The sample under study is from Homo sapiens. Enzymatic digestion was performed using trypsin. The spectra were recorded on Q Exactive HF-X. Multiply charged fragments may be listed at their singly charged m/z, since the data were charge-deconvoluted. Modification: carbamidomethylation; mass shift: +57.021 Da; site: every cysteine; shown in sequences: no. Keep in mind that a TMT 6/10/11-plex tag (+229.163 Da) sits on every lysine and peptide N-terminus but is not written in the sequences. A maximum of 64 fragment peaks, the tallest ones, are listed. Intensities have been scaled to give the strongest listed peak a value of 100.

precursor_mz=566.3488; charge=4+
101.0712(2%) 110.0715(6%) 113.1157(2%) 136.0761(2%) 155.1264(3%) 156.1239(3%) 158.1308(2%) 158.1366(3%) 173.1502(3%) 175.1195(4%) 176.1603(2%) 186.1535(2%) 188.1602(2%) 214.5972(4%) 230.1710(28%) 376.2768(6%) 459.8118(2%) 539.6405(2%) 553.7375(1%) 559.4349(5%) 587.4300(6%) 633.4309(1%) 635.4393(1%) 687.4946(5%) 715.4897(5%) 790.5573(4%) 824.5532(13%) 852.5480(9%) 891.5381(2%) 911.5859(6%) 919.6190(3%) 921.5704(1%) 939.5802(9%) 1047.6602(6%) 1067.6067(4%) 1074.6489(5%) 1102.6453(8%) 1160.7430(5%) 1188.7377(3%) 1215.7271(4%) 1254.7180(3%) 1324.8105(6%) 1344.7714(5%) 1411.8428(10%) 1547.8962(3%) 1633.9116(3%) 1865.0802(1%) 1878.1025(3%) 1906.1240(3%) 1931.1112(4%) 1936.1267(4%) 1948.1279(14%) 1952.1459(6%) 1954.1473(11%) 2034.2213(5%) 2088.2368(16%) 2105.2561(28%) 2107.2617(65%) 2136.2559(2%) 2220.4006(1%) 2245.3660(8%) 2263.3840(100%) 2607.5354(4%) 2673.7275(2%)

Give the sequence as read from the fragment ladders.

Precursor m/z 566.3488 at 4+ works out to 2261.366 Da neutral mass.

We read the y series from the C-terminus, starting from water plus a proton (19.018):
y1 376.2768: +357.2590 = K(+229.16)
y3 790.5573: +414.2805 = tentatively G + K(+229.16), order unknown
y5 1047.6602: +257.1029 = tentatively A + W, or C(+57.02) + P, or E + Q, order unknown
y6 1160.7430: +113.0828 = L/I
y? 1547.8962: +387.1532 = an unread stretch
The whole peptide (MH+) lies 714.48 above the last y ion, matching tentatively K(+229.16) + Q, after taking off the terminal +229.16, order unknown

b ladder, read from the N-terminal end, beginning with a proton (1.007):
b1 587.4300: +586.4227 = K(+229.16) with the terminal +229.16
b2 715.4897: +128.0597 = Q
b3 852.5480: +137.0583 = H
b4 939.5802: +87.0322 = S
b5 1102.6453: +163.0651 = Y
b6 1215.7271: +113.0818 = L/I
b7 1344.7714: +129.0443 = E

Across the two ladders, b 1344.7714 to the complement of y 790.5573: 128.05 = Q

That gives KQHSYLEQ<gap 414.2805>K; these steps do not settle the rest. Leu and Ile weigh the same, so both are written L.

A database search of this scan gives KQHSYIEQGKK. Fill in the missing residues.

Gap 414.2805 -> GK[TMT6plex] (414.279)
Whole peptide: calculated 2261.367 Da, measured 2261.366.

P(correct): 99%
Peak annotations:
imm. Q: 101.0712
imm. H: 110.0715
imm. Y: 136.0761
tag ion: 230.1710
y1: 376.2768
y4^2: 459.8118
a1: 559.4349
b1: 587.4300
a2: 687.4946
b2: 715.4897
y3: 790.5573
a3: 824.5532
b3: 852.5480
a4: 911.5859
b4-18: 921.5704
b4: 939.5802
y5: 1047.6602
a5: 1074.6489
b5: 1102.6453
y6: 1160.7430
b6: 1215.7271
b7: 1344.7714
y9: 1547.8962